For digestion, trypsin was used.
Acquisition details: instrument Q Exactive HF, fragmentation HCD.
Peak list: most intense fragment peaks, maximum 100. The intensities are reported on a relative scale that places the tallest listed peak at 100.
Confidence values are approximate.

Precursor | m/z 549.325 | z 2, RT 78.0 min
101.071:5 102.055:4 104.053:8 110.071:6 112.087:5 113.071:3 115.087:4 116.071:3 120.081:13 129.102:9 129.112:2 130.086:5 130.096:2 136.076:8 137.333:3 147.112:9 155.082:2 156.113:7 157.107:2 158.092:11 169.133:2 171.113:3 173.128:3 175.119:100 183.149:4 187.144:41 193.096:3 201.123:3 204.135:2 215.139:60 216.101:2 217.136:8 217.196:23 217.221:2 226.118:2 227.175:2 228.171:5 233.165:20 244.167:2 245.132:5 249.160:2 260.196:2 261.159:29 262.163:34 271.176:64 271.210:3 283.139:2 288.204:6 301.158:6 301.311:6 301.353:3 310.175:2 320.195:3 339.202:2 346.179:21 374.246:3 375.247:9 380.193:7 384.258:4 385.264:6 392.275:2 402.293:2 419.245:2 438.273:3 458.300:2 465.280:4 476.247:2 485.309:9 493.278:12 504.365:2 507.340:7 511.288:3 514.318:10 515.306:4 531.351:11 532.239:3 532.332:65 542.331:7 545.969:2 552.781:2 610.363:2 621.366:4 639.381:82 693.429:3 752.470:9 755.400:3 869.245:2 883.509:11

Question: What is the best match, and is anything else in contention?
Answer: TLMIPGPQLK
Conf.: 99%

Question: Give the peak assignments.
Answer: 101.071 -> Q immonium; 104.053 -> M immonium; 129.102 -> y1-H2O; 130.086 -> y1-NH3; 147.112 -> y1; 187.144 -> a2; 215.139 -> b2; 260.196 -> y2; 283.139 -> int GPQ; 320.195 -> y6^2; 339.202 -> int PQL; 346.179 -> b3; 380.193 -> int PGPQ; 485.309 -> y4; 493.278 -> int PGPQL; 542.331 -> y5; 639.381 -> y6; 752.470 -> y7; 883.509 -> y8